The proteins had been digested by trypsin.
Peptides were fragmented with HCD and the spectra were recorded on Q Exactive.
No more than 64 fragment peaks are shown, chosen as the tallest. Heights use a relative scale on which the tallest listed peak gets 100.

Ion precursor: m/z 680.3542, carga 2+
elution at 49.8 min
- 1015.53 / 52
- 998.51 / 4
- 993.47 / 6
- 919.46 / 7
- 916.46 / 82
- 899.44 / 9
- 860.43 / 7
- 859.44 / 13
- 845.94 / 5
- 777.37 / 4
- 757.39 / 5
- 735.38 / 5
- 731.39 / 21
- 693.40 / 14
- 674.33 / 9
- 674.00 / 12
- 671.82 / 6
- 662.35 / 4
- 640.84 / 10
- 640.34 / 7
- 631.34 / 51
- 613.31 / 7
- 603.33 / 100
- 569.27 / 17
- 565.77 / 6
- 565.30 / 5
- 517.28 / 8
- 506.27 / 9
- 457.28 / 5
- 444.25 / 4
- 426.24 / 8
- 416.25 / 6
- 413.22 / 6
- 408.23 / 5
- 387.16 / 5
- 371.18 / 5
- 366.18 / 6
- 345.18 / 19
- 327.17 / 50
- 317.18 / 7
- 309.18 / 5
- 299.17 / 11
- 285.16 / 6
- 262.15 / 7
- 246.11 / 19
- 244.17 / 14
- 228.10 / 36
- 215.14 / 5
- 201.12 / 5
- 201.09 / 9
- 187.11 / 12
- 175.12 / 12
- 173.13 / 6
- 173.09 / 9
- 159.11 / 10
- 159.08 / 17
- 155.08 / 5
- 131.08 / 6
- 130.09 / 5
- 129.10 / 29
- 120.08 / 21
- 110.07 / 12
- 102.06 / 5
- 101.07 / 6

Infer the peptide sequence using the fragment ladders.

Converting the precursor at m/z 680.3542 (2+) to neutral mass gives 1358.694 Da.

y ladder as read from the C-terminus, with water plus a proton (19.018) as the base:
y1 175.12: +156.10 = R
y2 262.15: +87.03 = S
y4 506.27: +244.12 = perhaps F + P, or L/I + M (order unknown)
y5 603.33: +97.06 = P
y6 731.39: +128.06 = Q
y7 859.44: +128.05 = Q
y8 916.46: +57.02 = G
y9 1015.53: +99.07 = V
What remains between the final y ion and the whole peptide (MH+)? 344.17 = residues not identified by this step

b series from the N-terminal end, starting value H+ (1.007):
b2 159.08: +158.07 = perhaps A + S, or G + T (order unknown)
b3 246.11: +87.03 = S
b4 345.18: +99.07 = V
b5 444.25: +99.07 = V
b 757.39: +313.14 = residues not identified by this step

So far the sequence reads [gap 158.07]SVVGQQP[gap 244.12]SR, with masses in place of the unread parts.

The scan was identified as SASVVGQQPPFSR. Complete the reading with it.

- SA: calculated 158.069, observed 158.07
- PF: calculated 244.121, observed 244.12
Peptide mass: 1358.694 Da (calculated).

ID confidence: 99%
Annotation: imm Q at 101.07; imm F at 120.08; a(2) at 131.08; b(2) at 159.08; int SV-28 at 159.11; y(1) at 175.12; int SV at 187.11; b(3)-18 at 228.10; b(3) at 246.11; y(2) at 262.15; int VGQ at 285.16; a(4) at 317.18; b(4)-18 at 327.17; b(4) at 345.18; int VGQQ at 413.22; a(5) at 416.25; b(5)-18 at 426.24; b(5) at 444.25; y(4) at 506.27; y(5) at 603.33; y(6) at 731.39; b(8) at 757.39; y(7) at 859.44; y(8)-17 at 899.44; y(8) at 916.46; y(9)-17 at 998.51; y(9) at 1015.53